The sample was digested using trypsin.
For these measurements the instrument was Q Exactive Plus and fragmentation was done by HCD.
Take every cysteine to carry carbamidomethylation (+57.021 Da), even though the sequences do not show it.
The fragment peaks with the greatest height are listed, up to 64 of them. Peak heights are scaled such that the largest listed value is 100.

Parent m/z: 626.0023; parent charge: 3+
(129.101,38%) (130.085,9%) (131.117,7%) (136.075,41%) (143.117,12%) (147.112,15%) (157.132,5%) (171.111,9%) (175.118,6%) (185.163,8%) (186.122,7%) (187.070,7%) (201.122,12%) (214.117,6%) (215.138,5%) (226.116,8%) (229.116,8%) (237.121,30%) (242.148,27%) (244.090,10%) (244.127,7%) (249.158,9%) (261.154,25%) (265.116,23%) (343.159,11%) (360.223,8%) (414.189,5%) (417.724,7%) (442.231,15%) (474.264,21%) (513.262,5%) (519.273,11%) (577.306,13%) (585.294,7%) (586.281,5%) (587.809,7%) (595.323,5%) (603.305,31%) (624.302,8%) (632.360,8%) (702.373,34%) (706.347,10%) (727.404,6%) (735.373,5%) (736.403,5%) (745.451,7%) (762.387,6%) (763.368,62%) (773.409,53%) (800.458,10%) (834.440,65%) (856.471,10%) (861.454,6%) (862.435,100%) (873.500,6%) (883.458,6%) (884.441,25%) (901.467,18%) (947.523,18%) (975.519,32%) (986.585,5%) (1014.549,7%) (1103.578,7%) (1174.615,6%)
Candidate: SRYLGQ[+0.9840]GVLQAVENVNK [near certain, 99%]
Molecular formula: C81H134N24O27 | Bonds covered: 12 of 16 | Neutral mass: 1874.985 Da | Order taken from the database: S1-G5
Interpreted peaks: 129.10 y(1)-H2O; 130.09 y(1)-NH3; 136.08 Imm-Y; 143.12 int(LG-CO); 147.11 y(1); 171.11 int(LG); 186.12 int(NV-CO); 187.07 int(GQ[+0.9840]); 201.12 int(VE-CO); 214.12 int(NV); 229.12 int(VE); 242.15 int(LQ); 244.09 int(EN); 244.13 y(2)-NH3; 261.15 y(2); 343.16 int(VEN); 360.22 y(3); 442.23 y(8)-H2O(2+); 474.26 y(4); 577.31 b(5); 585.29 y(5)-H2O; 586.28 y(5)-NH3; 587.81 b(11)(2+); 603.31 y(5); 702.37 y(6); 706.35 b(6); 735.37 a(7); 763.37 b(7); 773.41 y(7); 834.44 a(8); 862.44 b(8); 883.46 y(8)-H2O; 884.44 y(8)-NH3; 901.47 y(8); 947.52 a(9); 975.52 b(9); 1014.55 y(9); 1103.58 b(10); 1174.62 b(11)